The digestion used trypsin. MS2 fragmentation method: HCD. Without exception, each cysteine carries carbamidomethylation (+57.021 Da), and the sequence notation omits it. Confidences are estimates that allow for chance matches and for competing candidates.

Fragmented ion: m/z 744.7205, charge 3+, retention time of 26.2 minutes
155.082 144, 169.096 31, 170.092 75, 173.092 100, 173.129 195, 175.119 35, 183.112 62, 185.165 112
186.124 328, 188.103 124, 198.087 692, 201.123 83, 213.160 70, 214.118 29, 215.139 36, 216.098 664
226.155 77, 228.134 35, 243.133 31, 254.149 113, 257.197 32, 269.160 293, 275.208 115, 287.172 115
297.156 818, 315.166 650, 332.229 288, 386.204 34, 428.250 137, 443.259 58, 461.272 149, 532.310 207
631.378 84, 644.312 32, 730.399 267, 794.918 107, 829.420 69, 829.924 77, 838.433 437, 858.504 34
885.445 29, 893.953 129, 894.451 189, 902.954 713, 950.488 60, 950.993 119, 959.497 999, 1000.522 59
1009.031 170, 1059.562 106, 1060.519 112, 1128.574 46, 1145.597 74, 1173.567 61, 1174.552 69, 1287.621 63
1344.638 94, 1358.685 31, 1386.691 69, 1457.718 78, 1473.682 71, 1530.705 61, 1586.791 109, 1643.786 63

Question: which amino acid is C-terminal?
K, lysine.

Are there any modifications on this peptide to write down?
Yes. Modification(s): carbamylation on the N-terminus.

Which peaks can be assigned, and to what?
959.497 → y(18)++
297.156 → b(3)-H2O+
902.954 → y(17)++
198.087 → b(2)-H2O+
216.098 → b(2)+
315.166 → b(3)+
838.433 → y(16)++
186.124 → int(GK)
332.229 → y(3)+
730.399 → y(14)++
532.310 → y(5)+
173.129 → int(TV-CO)
894.451 → y(17)-H2O++ 13C
1009.031 → y(19)++
461.272 → y(4)+
428.250 → b(4)+
893.953 → y(17)-H2O++
188.103 → a(2)+
950.993 → y(18)-NH3++
287.172 → a(3)+
275.208 → y(2)+
185.165 → int(VL-CO)
794.918 → y(15)++
1059.562 → y(20)++
631.378 → y(6)+
201.123 → int(TV)
829.924 → y(16)-NH3++
213.160 → int(VL)
183.112 → int(TV-H2O)
950.488 → y(18)-H2O++
1000.522 → y(19)-NH3++
443.259 → y(4)-H2O+
215.139 → int(LE-CO)
228.134 → int(IN)
858.504 → y(8)+
386.204 → int(SAIN)
257.197 → y(2)-H2O+
243.133 → int(LE)
214.118 → int(NV)

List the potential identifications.
(+43.01)-ATVLESEGTRESAINVAEGKK, 98%